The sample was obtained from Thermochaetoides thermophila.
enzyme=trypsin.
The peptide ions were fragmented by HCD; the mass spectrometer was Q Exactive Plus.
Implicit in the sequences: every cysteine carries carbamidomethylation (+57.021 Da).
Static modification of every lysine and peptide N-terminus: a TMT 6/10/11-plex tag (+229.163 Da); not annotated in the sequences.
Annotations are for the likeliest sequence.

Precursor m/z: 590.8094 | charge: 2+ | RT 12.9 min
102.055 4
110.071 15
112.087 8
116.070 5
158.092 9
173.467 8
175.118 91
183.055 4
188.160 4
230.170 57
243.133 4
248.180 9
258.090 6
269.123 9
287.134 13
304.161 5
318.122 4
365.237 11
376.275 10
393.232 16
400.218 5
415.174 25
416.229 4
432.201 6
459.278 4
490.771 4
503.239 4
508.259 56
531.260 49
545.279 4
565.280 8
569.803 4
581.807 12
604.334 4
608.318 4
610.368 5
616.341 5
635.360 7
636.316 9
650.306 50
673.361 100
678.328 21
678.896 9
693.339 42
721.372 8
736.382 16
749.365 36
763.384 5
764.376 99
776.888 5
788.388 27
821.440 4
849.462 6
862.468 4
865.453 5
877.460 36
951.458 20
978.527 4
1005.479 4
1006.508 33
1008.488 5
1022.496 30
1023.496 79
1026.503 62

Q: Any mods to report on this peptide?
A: No, nothing to report.

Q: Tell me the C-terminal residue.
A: Arginine, symbol R.

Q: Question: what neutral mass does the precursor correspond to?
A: 1179.604 Da, obtained as 2 × (m/z − 1.00728).

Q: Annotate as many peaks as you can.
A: 175.118 = y1 +R | 304.161 = y2 +E | 616.341 = y6 | 673.361 = y7 +G | 788.388 = y8 +D | 393.232 = b1 +Y | 508.259 = b2 +D | 565.280 = b3 +G | 636.316 = b4 +A | 693.339 = b5 +G | 764.376 = b6 +A | 877.460 = b7 +I | 1006.508 = b8 +E | 158.092 = y1-NH3 | 287.134 = y2-NH3 | 400.218 = y3-NH3 | 365.237 = a1 | 608.318 = a4 | 736.382 = a6 | 849.462 = a7 | 581.807 = parent-H2O++ | 243.133 = internal-IE | 102.055 = Imm-E | 112.087 = Imm-R-NH3 | 230.170 = tag ion

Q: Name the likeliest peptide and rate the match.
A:
* YDGAGAIER [high]
Further peaks fit a co-eluting peptide: GEDFAPCR/2 at m/z 590.78, with 432.201 = y3 | 503.239 = y4 | 531.260 = b3 | 650.306 = y5 | 678.328 = b4 | 749.365 = b5